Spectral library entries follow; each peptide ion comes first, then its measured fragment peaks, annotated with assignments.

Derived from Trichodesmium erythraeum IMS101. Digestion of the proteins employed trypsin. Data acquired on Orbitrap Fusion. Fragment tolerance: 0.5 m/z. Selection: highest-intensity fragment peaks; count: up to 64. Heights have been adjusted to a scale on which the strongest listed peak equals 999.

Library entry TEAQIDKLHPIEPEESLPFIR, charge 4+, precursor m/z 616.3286
136.06 : 48
159.15 : 77
175.16 : 99 <y1>
191.12 : 72
199.22 : 164
200.21 : 60
203.11 : 56 <a2>
217.17 : 59
227.15 : 130
231.13 : 109 <b2>
245.16 : 46
266.67 : 131 <y4^2>
267.21 : 68
340.16 : 67
341.14 : 73
356.19 : 58
387.12 : 44
425.17 : 78
430.18 : 67 <b4>
435.28 : 145 <y3>
443.14 : 56
459.28 : 84 <b12^3>
515.27 : 73
516.28 : 40
532.33 : 999 <y4>
533.32 : 357 <y4 iso1>
534.33 : 75
574.29 : 73
575.30 : 51
602.36 : 42
607.33 : 45
607.85 : 52
633.84 : 121
634.34 : 82
645.29 : 54 <y5>
688.32 : 146 <b12^2>
688.81 : 118
689.32 : 108
698.35 : 67
703.35 : 60
732.41 : 98 <y6>
733.40 : 81
736.84 : 50 <b13^2>
742.27 : 56
754.90 : 113
786.39 : 44 <b7>
801.36 : 67 <b14^2>
801.88 : 51
804.37 : 57
833.38 : 54
847.91 : 78
848.41 : 49
861.43 : 52 <y7>
899.45 : 47 <b8>
900.40 : 67 <b16-18^2>
900.93 : 49
920.42 : 42
1036.56 : 140 <b9>
1037.49 : 95 <b9 iso1>
1038.47 : 124
1039.48 : 51
1266.52 : 39
1375.65 : 81 <b12>
1376.61 : 66 <b12 iso1>
Certainty: 99%

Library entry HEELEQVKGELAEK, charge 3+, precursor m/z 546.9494
129.09 : 248 <y1-18>
130.18 : 143
136.09 : 65
147.11 : 141 <y1>
148.09 : 87
187.12 : 88
193.12 : 571
232.18 : 57
239.12 : 67 <a2>
240.16 : 55
249.12 : 50 <b2-18>
258.14 : 135 <y2-18>
259.11 : 60
261.16 : 91
267.14 : 174 <b2>
268.12 : 42
276.15 : 65 <y2>
286.19 : 47
300.20 : 44
306.17 : 424
345.17 : 76
347.16 : 81 <y3>
378.16 : 84 <b3-18>
396.14 : 100 <b3>
416.22 : 210
460.24 : 87 <y4>
499.29 : 56
500.20 : 42
501.27 : 43
509.23 : 235 <b4>
510.21 : 60 <b4 iso1>
531.25 : 85
541.30 : 58
590.33 : 62 <b10^2>
590.85 : 54
591.33 : 44
608.26 : 47
628.34 : 97 <y6-18>
629.28 : 61
633.35 : 42
638.28 : 276 <b5>
639.28 : 88 <b5 iso1>
645.30 : 246
646.35 : 347 <y6>
647.35 : 173 <y6 iso1>
655.30 : 83
686.88 : 43 <y12^2>
687.35 : 63
742.41 : 63 <y13-18^2>
743.33 : 126
751.39 : 51 <y13^2>
751.93 : 56
760.31 : 999
761.31 : 255
766.32 : 272 <b6>
767.35 : 149 <b6 iso1>
774.41 : 296 <y7>
775.40 : 144 <y7 iso1>
837.39 : 49
838.39 : 54
865.32 : 228 <b7>
866.43 : 87 <b7 iso1>
873.39 : 472 <y8>
874.48 : 112 <y8 iso1>
Certainty: 99%

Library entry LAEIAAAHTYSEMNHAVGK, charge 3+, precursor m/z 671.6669
129.16 : 190
130.07 : 175
147.14 : 182 <y1>
157.05 : 999 <a2>
185.15 : 985 <b2>
186.15 : 243
199.14 : 171
201.12 : 199
204.11 : 214 <y2>
215.07 : 192
243.13 : 204
303.16 : 218 <y3>
314.16 : 852 <b3>
374.19 : 308 <y4>
385.21 : 243
454.15 : 170
458.29 : 179
511.30 : 258 <y5>
527.14 : 206
547.24 : 174 <b15^3>
562.19 : 189
564.28 : 185
565.16 : 326 <b11^2>
590.71 : 258
593.34 : 191
598.26 : 198
599.18 : 176
607.19 : 227 <y6-18>
607.75 : 461
615.26 : 227
678.25 : 343 <y12-18^2>
687.25 : 395 <y12^2>
702.27 : 193
705.33 : 236
714.32 : 247
719.22 : 197
728.29 : 190
758.30 : 273 <y14^2>
763.82 : 175
764.27 : 244
769.32 : 188
785.30 : 426
785.81 : 259
793.80 : 378 <y15^2>
794.30 : 273
794.76 : 235
799.82 : 219
850.25 : 190
850.87 : 247 <y16^2>
906.37 : 177
914.84 : 266
915.34 : 319 <y17^2>
934.35 : 205 <b18^2>
972.40 : 361 <y9>
973.31 : 191 <y9 iso1>
1005.39 : 178
1033.39 : 274
1115.49 : 203
1135.42 : 573 <y10>
1136.46 : 262 <y10 iso1>
1236.45 : 449 <y11>
1237.53 : 272 <y11 iso1>
1318.49 : 222
1373.53 : 278 <y12>
Certainty: 99%

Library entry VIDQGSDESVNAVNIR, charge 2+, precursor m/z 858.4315
175.08 : 165 <y1>
185.13 : 736 <a2>
213.10 : 392 <b2>
215.22 : 154
244.07 : 391
345.23 : 154
357.08 : 188
371.10 : 165
376.15 : 141
402.25 : 380 <y3>
414.02 : 144
439.22 : 166 <b4-17>
501.26 : 290 <y4>
507.32 : 197
511.17 : 160
540.28 : 148
563.75 : 305
565.27 : 200
566.26 : 243
572.34 : 375 <y5>
599.02 : 142
614.57 : 179
625.01 : 315
640.15 : 170
647.15 : 245
669.34 : 160 <y6-17>
686.34 : 407 <y6>
686.82 : 160
696.91 : 403
714.21 : 204
726.14 : 172
726.78 : 144
734.53 : 286
738.09 : 351
767.44 : 488 <y7-18>
778.50 : 188
785.40 : 560 <y7>
790.52 : 232
798.22 : 241
800.16 : 677
812.66 : 177
823.32 : 143
824.68 : 171
845.96 : 190
848.31 : 251
862.03 : 231
862.80 : 228
872.48 : 999 <y8>
872.98 : 159
873.42 : 253
906.20 : 237
944.33 : 184
983.55 : 191 <y9-18>
1001.39 : 802 <y9>
1002.50 : 253 <y9 iso1>
1116.52 : 489 <y10>
1117.74 : 143
1203.52 : 572 <y11>
1242.65 : 168
1243.50 : 195 <y12-17>
1260.56 : 834 <y12>
1261.53 : 627 <y12 iso1>
1389.57 : 143
1503.59 : 195 <y14>
Certainty: 99%

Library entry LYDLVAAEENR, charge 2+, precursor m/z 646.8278
135.76 : 55
136.08 : 276 <Imm-Y>
175.11 : 158 <y1>
183.16 : 253
201.11 : 236
211.15 : 78
213.15 : 57
229.10 : 91
244.09 : 75
249.15 : 371 <a2>
272.10 : 80 <y2-17>
277.11 : 165 <b2>
279.10 : 85
284.16 : 55
289.12 : 112 <y2>
328.15 : 96
392.16 : 682 <b3>
393.16 : 136 <b3 iso1>
399.21 : 65
400.14 : 58
418.14 : 145 <y3>
469.14 : 50
477.27 : 88 <a4>
505.15 : 52 <b4>
512.28 : 97
530.07 : 58
532.24 : 63
547.17 : 133 <y4>
591.22 : 104
593.31 : 57
597.83 : 96
602.22 : 50
611.34 : 79
612.28 : 64
618.28 : 310 <y5>
619.22 : 75 <y5 iso1>
629.81 : 61
671.28 : 70 <y6-18>
689.28 : 999 <y6>
690.35 : 264 <y6 iso1>
691.30 : 56
705.35 : 122
710.33 : 53
784.35 : 67
788.33 : 687 <y7>
789.36 : 258 <y7 iso1>
818.37 : 66
852.35 : 312
853.38 : 197
854.38 : 109
883.47 : 54 <y8-18>
901.40 : 172 <y8>
902.44 : 81 <y8 iso1>
965.44 : 78
966.48 : 58
999.38 : 67 <y9-17>
1016.40 : 556 <y9>
1017.43 : 246 <y9 iso1>
1018.42 : 62
1062.52 : 157
1063.48 : 134
1064.49 : 120
1179.49 : 106 <y10>
1180.63 : 62 <y10 iso1>
Certainty: 99%